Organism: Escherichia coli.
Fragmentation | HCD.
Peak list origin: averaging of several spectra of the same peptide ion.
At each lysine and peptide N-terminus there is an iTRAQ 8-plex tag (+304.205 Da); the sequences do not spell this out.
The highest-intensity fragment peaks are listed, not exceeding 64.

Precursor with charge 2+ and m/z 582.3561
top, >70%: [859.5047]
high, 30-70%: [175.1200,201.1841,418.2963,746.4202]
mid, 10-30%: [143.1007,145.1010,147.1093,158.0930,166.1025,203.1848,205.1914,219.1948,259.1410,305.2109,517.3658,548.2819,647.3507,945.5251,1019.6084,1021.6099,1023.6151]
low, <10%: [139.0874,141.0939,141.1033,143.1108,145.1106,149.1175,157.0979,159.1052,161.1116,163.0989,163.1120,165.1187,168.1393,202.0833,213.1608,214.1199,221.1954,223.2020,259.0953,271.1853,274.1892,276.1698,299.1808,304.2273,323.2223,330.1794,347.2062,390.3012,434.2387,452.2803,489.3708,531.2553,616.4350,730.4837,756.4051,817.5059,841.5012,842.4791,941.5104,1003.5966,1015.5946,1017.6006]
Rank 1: LVVNSATR (very high, 99%)
Share of listed intensity explained: 37% | Bond coverage: 7 of 7 | Protein match: Aminomethyltransferase (gcvT, P27248) | Residues the ladder does not order: none
Fragment matches:
- 158.0930: y1-NH3
- 175.1200: y1
- 259.1410: y2-NH3
- 276.1698: y2
- 305.2109: whole tag
- 330.1794: y3-NH3
- 347.2062: y3
- 390.3012: a1
- 418.2963: b1
- 434.2387: y4
- 489.3708: a2
- 517.3658: b2
- 531.2553: y5-NH3
- 548.2819: y5
- 616.4350: b3
- 647.3507: y6
- 730.4837: b4
- 746.4202: y7
- 817.5059: b5